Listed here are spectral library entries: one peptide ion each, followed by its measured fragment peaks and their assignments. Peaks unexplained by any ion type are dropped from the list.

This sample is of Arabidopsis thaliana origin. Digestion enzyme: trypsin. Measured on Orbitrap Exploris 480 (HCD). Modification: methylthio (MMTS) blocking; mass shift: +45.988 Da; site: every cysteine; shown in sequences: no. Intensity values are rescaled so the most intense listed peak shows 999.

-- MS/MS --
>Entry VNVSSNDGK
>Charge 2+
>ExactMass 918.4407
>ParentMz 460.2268
129.103(250) = y(1)-H2O
186.124(290) = a(2)
197.093(211) = b(2)-NH3
204.135(303) = y(2)
214.119(999) = b(2)
313.189(68) = b(3)
319.162(151) = y(3)
383.194(54) = b(4)-NH3
404.140(69) = SSND internal
433.206(117) = y(4)
502.228(51) = y(5)-H2O
503.213(107) = y(5)-NH3
520.238(350) = y(5)
589.258(59) = y(6)-H2O
607.270(977) = y(6)
688.332(76) = y(7)-H2O
706.338(514) = y(7)
716.330(56) = b(7)
803.357(172) = y(8)-NH3
820.381(329) = y(8)
Reliability: 99%

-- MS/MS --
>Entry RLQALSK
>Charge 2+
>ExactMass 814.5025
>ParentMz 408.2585
129.103(934) = y(1)-H2O
130.087(600) = y(1)-NH3
147.113(682) = y(1)
201.124(30) = y(4)-NH3++
216.135(248) = y(2)-H2O
217.119(45) = y(2)-NH3
234.145(733) = y(2)
253.166(22) = b(2)-NH3
270.193(83) = b(2)
335.207(86) = b(6)++
347.229(69) = y(3)
370.257(27) = a(3)
381.225(26) = b(3)-NH3
398.252(299) = b(3)
399.747(171) = precursor-NH3++
418.266(41) = y(4)
441.294(289) = a(4)
452.262(93) = b(4)-NH3
469.289(994) = b(4)
546.325(24) = y(5)
554.378(785) = a(5)
565.346(62) = b(5)-NH3
582.373(999) = b(5)
641.411(403) = a(6)
651.396(120) = b(6)-H2O
652.383(51) = b(6)-NH3
659.412(38) = y(6)
669.406(675) = b(6)
Reliability: 99%

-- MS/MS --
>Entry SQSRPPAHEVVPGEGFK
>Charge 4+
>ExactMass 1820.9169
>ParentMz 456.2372
120.081(109) = imm(F)
129.103(133) = y(1)-H2O
130.087(90) = y(1)-NH3
147.113(133) = y(1)
155.082(46) = PG internal
216.098(99) = b(2)
244.093(34) = GEG internal
267.109(28) = HE internal
284.124(63) = PGE internal
294.182(53) = y(2)
317.664(319) = y(6)++
330.831(47) = b(9)+++
341.146(74) = PGEG internal
351.204(149) = y(3)
422.215(24) = b(8)-H2O++
422.709(28) = b(8)-NH3++
431.221(381) = b(8)++
459.232(39) = b(4)
462.236(37) = y(4)-H2O
480.247(78) = y(4)
486.737(52) = b(9)-H2O++
487.229(98) = b(9)-NH3++
488.214(51) = PGEGF internal
495.742(999) = b(9)++
536.280(42) = y(15)+++
536.765(41) = b(10)-NH3++
537.267(298) = y(5)
545.277(357) = b(10)++
594.811(72) = b(11)++
616.309(58) = y(6)-H2O
634.321(639) = y(6)
696.379(24) = a(7)
724.375(184) = b(7)
733.390(46) = y(7)
832.458(27) = y(8)
861.438(34) = b(8)
Reliability: 99%